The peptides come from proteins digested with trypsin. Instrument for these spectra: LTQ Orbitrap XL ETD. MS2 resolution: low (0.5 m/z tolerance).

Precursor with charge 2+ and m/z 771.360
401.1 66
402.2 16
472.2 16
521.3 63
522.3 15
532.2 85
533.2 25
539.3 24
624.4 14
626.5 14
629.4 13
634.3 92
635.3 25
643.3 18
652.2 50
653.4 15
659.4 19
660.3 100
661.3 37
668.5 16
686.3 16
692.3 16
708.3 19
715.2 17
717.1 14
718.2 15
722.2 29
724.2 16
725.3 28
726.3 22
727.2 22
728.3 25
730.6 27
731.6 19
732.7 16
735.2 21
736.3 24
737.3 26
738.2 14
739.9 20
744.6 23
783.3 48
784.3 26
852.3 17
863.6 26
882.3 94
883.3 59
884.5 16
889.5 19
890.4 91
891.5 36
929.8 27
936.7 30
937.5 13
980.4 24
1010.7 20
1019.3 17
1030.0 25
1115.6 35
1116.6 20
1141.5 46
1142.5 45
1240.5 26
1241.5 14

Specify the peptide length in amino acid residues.
Peptide length = 12 residues.

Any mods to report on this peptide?
Yes, modified as follows: cyclisation to pyroglutamate on the N-terminus.

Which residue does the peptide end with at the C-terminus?
Arginine, i.e. R.

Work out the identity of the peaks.
401.1 = y3 | 402.2 = y3 M+1 | 532.2 = y4 | 533.2 = y4 M+1 | 539.3 = b4 | 634.3 = y10++ or b5-H2O | 652.2 = b5 | 653.4 = b5 M+1 | 660.3 = y5 | 661.3 = y5 M+1 | 783.3 = b6 | 784.3 = b6 M+1 | 882.3 = b7 | 883.3 = b7 M+1 | 890.4 = y7 | 891.5 = y7 M+1 | 1141.5 = b9

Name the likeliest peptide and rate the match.
(-17.03)-QYYTLMVQMPER
Estimated confidence: firm

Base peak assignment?
At m/z 660.3: y5, corresponding to the last 5 residues (QMPER), charge 1+.

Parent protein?
NTF2 domain-containing protein (TCDM_02323, V5BLZ3), residues 18 to 29.